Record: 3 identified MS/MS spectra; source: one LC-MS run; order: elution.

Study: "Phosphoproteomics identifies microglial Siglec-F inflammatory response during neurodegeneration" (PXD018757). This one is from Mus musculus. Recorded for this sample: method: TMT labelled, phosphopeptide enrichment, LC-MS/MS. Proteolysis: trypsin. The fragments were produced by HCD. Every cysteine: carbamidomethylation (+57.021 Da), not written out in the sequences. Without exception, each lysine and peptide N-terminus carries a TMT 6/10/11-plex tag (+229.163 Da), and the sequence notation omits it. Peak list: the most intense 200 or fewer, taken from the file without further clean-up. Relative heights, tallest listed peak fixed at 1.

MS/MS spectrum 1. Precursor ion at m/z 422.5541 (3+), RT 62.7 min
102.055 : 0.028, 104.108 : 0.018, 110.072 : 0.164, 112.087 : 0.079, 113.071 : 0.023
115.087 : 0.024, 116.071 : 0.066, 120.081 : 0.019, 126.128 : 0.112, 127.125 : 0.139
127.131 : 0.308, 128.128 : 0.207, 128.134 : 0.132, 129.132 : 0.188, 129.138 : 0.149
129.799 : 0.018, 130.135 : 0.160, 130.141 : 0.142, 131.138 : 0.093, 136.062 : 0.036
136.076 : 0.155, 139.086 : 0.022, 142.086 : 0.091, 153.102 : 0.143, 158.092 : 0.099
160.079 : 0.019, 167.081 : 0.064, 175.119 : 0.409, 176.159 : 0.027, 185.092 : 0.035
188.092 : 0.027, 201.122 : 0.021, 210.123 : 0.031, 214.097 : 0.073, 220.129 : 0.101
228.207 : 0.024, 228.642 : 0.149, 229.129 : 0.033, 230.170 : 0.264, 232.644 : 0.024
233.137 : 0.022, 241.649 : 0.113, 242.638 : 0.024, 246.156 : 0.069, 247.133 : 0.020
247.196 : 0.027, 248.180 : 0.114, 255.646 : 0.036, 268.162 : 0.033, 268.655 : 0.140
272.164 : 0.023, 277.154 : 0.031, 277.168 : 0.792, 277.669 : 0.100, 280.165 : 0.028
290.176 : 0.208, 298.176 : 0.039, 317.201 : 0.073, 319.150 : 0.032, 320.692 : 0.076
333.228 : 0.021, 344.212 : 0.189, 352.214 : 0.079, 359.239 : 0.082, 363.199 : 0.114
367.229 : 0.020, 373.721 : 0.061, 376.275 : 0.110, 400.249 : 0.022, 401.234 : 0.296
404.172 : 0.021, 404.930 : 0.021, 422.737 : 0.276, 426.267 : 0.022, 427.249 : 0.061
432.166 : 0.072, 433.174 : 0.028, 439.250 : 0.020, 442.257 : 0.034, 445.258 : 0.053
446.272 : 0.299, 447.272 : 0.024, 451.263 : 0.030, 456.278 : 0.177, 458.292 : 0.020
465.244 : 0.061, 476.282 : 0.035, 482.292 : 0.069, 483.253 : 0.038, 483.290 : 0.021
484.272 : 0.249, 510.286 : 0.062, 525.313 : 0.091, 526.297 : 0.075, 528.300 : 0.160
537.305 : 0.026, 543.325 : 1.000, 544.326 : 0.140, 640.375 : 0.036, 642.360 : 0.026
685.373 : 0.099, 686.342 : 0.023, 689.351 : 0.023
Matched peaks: y1 +R (175.119) | y2 +A (246.156) | y3 +L (359.239) | y4 +S (446.272) | y5 +P (543.325) | y5++ (272.164) | y6 +P (640.375) | y6++ (320.692) | b1 +N (344.212) | b2 +T (445.258) | y1-NH3 (158.092) | y2-NH3 (229.129) | y5-H2O (525.313) | y5-NH3 (526.297) | b2-H2O (427.249) | b3-H3PO4 (528.300) | PSL-H2O internal (280.165) | PSL internal (298.176) | Imm-R-NH3 (112.087) | tag ion (230.170) | reporter (126.128) | reporter (127.125) | reporter (127.131) | reporter (128.128) | reporter (128.134) | reporter (129.132) | reporter (129.138) | reporter (130.135) | reporter (130.141) | reporter (131.138) | y4 isotope (447.272) | y5 isotope (544.326)
Top candidate: NTT[Phospho]PPSLAR (probable)
Intensity explained: 48%

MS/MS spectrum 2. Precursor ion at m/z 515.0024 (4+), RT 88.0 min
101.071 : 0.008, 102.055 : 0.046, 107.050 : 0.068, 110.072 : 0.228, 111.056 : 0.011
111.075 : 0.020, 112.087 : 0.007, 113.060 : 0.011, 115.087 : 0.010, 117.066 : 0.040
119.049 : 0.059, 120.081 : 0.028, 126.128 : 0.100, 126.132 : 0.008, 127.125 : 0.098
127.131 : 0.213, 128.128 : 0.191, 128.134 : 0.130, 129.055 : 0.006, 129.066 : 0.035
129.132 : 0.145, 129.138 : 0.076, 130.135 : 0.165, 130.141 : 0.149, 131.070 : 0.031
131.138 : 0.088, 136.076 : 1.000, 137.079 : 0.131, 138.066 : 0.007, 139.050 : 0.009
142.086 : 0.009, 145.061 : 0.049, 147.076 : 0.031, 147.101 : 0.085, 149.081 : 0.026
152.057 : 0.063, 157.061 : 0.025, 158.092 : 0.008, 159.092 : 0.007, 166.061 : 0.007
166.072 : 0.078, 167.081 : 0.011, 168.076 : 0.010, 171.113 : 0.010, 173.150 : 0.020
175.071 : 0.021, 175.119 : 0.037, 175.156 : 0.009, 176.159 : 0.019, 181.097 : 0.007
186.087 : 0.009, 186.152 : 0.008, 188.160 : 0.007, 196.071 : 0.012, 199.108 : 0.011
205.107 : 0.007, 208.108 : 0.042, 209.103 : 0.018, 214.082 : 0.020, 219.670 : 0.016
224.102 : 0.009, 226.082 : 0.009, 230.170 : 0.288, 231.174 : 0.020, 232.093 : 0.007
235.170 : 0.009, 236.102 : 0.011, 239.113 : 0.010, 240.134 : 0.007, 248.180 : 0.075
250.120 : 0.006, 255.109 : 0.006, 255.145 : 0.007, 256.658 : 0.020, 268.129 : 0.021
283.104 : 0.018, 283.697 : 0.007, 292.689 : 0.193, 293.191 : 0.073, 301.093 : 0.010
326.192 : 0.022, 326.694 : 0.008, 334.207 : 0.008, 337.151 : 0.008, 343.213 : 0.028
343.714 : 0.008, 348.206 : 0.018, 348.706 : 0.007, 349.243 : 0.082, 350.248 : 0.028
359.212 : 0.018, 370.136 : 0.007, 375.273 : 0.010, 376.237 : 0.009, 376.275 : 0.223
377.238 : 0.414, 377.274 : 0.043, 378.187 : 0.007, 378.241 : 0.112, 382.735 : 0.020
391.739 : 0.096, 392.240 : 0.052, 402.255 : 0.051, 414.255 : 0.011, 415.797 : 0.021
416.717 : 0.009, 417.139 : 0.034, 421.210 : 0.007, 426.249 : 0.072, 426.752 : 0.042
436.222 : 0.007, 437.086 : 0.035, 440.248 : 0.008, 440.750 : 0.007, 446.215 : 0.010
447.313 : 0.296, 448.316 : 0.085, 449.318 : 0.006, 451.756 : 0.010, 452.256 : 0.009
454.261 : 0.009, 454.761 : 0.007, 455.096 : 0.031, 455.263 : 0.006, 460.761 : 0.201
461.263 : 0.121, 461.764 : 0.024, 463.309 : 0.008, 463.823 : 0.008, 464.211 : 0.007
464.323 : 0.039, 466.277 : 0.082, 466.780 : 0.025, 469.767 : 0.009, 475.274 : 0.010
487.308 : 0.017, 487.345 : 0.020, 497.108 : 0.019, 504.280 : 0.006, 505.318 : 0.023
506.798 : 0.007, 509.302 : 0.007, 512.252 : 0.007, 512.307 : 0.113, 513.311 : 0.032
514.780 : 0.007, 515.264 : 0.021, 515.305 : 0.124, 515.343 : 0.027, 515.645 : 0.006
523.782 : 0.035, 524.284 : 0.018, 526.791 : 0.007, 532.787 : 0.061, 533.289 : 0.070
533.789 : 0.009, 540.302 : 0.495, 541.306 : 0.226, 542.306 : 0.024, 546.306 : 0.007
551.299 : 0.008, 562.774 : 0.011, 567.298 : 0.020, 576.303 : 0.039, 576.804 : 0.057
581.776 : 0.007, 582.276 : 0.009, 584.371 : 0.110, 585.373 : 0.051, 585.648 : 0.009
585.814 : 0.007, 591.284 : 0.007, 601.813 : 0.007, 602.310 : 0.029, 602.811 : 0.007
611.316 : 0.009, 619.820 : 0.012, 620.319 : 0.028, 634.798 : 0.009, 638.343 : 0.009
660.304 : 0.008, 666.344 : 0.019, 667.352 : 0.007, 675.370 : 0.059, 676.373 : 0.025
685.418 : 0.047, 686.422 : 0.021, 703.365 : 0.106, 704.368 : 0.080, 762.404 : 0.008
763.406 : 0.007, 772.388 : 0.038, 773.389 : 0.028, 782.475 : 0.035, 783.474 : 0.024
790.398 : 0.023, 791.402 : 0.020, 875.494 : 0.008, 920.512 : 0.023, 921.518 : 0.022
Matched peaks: y1 +K (376.275) | y2 +A (447.313) | y3 +H (584.371) | y3++ (292.689) | y4 +T (685.418) | y4++ (343.213) | y5 +P (782.475) | y5++ (391.739) | b1 +F (377.238) | b2 +Y (540.302) | b3 +Y (703.365) | b4 +S (790.398) | y4-H2O++ (334.207) | y5-H2O++ (382.735) | y6-H3PO4++ (426.249) | y7-H3PO4++ (469.767) | y9-H2O++ (581.776) | b4-H2O (772.388) | a1 (349.243) | a2 (512.307) | a3 (675.370) | a4 (762.404) | SG-CO internal (117.066) | SG internal (145.061) | SS-CO internal (147.076) | SS-H2O internal (157.061) | PT-CO internal (171.113) | SS internal (175.071) | PT-H2O internal (181.097) | PT internal (199.108) | HA internal (209.103) | SSG-H2O internal (214.082) | SSG internal (232.093) | TH internal (239.113) | Imm-H (110.072) | Imm-F (120.081) | Imm-Y (136.076) | tag ion (230.170) | reporter (126.128) | reporter (126.132) | reporter (127.125) | reporter (127.131) | reporter (128.128) | reporter (128.134) | reporter (129.132) | reporter (129.138) | reporter (130.135) | reporter (130.141) | reporter (131.138) | Imm-H isotope (111.075) | Imm-Y isotope (137.079) | tag ion isotope (231.174) | y3++ isotope (293.191) | y4++ isotope (343.714) | a1 isotope (350.248) | b1 isotope (378.241) | y5++ isotope (392.240) | y6-H3PO4++ isotope (426.752) | y2 isotope (448.316) | y2 2nd isotope (449.318) | a2 isotope (513.311) | b2 isotope (541.306) | b2 2nd isotope (542.306) | y9-H2O++ isotope (582.276) | y3 isotope (585.373) | a3 isotope (676.373) | y4 isotope (686.422) | b3 isotope (704.368) | a4 isotope (763.406) | b4-H2O isotope (773.389) | y5 isotope (783.474) | b4 isotope (791.402)
Top candidate: FYYSSGSSS[Phospho]PTHAK (probable)
Intensity explained: 71%

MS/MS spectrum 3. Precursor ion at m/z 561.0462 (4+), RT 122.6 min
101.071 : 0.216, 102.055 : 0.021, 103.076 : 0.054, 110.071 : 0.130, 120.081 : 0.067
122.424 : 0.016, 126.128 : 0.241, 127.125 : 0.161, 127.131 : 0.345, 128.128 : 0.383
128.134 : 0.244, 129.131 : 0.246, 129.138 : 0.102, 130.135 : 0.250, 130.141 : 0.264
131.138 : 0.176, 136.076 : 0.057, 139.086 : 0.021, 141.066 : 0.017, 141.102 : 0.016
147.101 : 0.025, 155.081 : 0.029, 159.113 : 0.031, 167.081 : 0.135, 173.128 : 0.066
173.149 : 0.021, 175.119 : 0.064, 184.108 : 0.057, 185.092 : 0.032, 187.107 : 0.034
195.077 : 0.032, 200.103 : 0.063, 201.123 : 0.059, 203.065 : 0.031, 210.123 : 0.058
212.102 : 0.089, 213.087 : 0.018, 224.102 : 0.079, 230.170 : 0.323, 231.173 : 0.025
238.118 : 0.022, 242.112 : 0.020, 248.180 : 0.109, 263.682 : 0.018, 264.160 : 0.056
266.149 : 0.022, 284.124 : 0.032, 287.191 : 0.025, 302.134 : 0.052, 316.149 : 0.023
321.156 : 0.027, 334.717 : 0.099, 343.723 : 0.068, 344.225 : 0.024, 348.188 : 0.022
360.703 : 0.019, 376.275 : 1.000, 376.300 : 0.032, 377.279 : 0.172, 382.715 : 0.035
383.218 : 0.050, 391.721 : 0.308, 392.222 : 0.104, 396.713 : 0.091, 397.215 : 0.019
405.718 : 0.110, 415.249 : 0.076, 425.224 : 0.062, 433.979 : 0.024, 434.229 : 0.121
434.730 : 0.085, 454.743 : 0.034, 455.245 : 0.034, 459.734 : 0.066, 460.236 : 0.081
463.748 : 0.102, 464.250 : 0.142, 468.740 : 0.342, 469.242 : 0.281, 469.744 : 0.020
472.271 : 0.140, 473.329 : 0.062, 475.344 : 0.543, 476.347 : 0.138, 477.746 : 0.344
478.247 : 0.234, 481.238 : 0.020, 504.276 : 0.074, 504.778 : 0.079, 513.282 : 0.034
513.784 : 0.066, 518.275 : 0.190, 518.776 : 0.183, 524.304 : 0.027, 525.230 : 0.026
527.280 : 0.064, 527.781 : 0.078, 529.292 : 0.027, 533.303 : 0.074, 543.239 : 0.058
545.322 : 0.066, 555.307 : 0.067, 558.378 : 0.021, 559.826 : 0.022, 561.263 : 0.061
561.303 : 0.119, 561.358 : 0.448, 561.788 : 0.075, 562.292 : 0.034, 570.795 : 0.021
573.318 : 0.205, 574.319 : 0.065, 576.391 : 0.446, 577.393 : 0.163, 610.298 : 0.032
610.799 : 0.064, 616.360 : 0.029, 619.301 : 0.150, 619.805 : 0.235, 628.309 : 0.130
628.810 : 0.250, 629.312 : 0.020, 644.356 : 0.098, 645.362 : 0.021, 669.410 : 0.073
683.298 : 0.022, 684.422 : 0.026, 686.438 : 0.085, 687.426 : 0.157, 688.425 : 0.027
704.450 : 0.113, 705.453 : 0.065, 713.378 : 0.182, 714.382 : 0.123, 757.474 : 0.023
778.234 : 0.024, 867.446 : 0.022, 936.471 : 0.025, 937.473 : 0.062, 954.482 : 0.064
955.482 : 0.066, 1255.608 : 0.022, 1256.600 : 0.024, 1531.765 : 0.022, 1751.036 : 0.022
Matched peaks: y1 +K (376.275) | y2 +V (475.344) | y3 +T (576.391) | y4 +Q (704.450) | b1 +G (287.191) | b2 +Q (415.249) | b3 +G (472.271) | b4 +T (573.318) | b5 +A (644.356) | y3-H2O (558.378) | y4-H2O (686.438) | y4-NH3 (687.426) | y4-H2O++ (343.723) | y5-H2O (757.474) | b3-NH3 (455.245) | b4-H2O (555.307) | b6-H3PO4 (713.378) | b8-H3PO4 (867.446) | b9-H3PO4 (954.482) | b12-H3PO4 (1255.608) | a4 (545.322) | a5 (616.360) | PGS-H2O internal (224.102) | PGS internal (242.112) | VSD-H2O internal (284.124) | VSD internal (302.134) | SDL internal (316.149) | PGSVSD internal (543.239) | Imm-Q (101.071) | tag ion (230.170) | reporter (126.128) | reporter (127.125) | reporter (127.131) | reporter (128.128) | reporter (128.134) | reporter (129.131) | reporter (129.138) | reporter (130.135) | reporter (130.141) | reporter (131.138) | tag ion isotope (231.173) | y4-H2O++ isotope (344.225) | y1 isotope (377.279) | y2 isotope (476.347) | b4 isotope (574.319) | y3 isotope (577.393) | b5 isotope (645.362) | y4-NH3 isotope (688.425) | y4 isotope (705.453) | b6-H3PO4 isotope (714.382) | b9-H3PO4 isotope (955.482) | b12-H3PO4 isotope (1256.600)
Top candidate: GQGTAS[Phospho]PGSVSDLAQTVK (confident)
Intensity explained: 51%